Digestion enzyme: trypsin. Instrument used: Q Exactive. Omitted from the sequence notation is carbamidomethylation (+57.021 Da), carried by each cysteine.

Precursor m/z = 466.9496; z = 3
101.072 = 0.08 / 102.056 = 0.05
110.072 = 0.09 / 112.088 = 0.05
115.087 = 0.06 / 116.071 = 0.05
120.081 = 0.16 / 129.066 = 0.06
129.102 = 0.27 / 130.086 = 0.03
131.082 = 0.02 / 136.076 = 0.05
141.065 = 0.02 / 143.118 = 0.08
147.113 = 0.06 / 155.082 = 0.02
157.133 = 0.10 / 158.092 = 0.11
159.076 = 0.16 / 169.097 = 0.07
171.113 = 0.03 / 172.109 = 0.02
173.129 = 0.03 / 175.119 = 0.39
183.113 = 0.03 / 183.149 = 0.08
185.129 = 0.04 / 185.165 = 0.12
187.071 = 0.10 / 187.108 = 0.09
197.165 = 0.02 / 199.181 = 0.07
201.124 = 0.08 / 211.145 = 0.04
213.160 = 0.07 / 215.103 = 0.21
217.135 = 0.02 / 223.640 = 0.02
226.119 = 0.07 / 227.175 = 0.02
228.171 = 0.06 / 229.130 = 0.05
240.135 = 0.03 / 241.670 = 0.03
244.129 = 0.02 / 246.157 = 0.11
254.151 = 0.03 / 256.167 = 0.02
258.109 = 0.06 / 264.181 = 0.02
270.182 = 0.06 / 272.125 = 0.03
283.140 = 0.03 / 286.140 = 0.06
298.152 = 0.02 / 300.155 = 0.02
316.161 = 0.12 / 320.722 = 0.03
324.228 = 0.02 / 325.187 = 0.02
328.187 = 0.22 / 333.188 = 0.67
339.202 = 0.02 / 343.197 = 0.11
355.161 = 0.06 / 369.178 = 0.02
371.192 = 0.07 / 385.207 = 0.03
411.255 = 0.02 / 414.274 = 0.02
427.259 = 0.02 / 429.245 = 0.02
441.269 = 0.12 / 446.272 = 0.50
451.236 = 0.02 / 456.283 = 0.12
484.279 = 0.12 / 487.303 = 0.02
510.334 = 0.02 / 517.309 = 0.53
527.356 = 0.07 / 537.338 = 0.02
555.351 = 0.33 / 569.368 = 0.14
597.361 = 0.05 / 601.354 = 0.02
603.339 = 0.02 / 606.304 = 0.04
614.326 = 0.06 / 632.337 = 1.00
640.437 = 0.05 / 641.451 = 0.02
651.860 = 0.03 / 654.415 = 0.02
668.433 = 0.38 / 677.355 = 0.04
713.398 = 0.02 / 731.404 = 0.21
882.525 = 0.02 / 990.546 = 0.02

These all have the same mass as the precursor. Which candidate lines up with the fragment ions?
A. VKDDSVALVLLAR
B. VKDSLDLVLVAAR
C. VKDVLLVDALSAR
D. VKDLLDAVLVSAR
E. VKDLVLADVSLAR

C, which is VKDVLLVDALSAR. The b and y ions that match come to 4 for A, 4 for B, 13 for C, 7 for D and 10 for E.

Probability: 0.98
Explained peaks: y6 632.337, y3 333.188, y5 517.309, y4 446.272, y1 175.119, b6 668.433, b5 555.351, internal DVL 328.187, internal DV 215.103, y7 731.404, internal SA 159.076, internal KDVL 456.283, internal DVLL 441.269, y3-NH3 316.161, internal VL-CO 185.165, b3 343.197, y2 246.157, y1-NH3 158.092, internal DA 187.071, internal AL-CO 157.133, internal DV-CO 187.108, internal LS 201.124, internal VL 213.160, a5 527.356, internal LL-CO 199.181, internal VDA 286.140, b2 228.171, y6-H2O 614.326, Imm-R-NH3 112.088, a6 640.437, y2-NH3 229.130, b2-NH3 211.145, internal AL 185.129, internal LS-H2O 183.113, internal LS-CO 173.129, b5-H2O 537.338, internal LL 227.175, b8 882.525, y4^2 223.640, y4-NH3 429.245, b3-H2O 325.187, internal DAL 300.155, internal KD 244.129, internal SA-H2O 141.065, y7-H2O 713.398, internal SA-CO 131.082